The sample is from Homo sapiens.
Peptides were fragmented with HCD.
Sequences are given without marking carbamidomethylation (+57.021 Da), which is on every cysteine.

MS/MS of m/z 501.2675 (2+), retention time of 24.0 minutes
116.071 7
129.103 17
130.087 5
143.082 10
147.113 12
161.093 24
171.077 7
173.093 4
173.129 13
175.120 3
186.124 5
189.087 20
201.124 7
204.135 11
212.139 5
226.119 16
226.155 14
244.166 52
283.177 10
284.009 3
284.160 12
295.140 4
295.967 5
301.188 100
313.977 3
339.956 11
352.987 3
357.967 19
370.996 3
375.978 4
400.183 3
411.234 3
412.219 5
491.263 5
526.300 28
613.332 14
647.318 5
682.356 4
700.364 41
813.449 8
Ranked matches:
  TSISSPQPGK (prob. 99%)
Molecular formula: C42H72N12O16
Precursor error: +1.5 ppm
Matched intensity: 70%
Order not shown by the fragments: T1-S2, P6-Q7
Marked peaks: 129.103 (y1-H2O); 130.087 (y1-NH3); 147.113 (y1); 161.093 (a2); 171.077 (b2-H2O); 173.129 (internal SI-CO); 186.124 (y2-H2O); 189.087 (b2); 201.124 (internal SI); 204.135 (y2); 226.119 (internal PQ); 283.177 (y3-H2O); 284.160 (b3-H2O); 301.188 (y3); 400.183 (internal SSPQ); 411.234 (y4-H2O); 412.219 (y4-NH3); 526.300 (y5); 613.332 (y6); 682.356 (y7-H2O); 700.364 (y7); 813.449 (y8)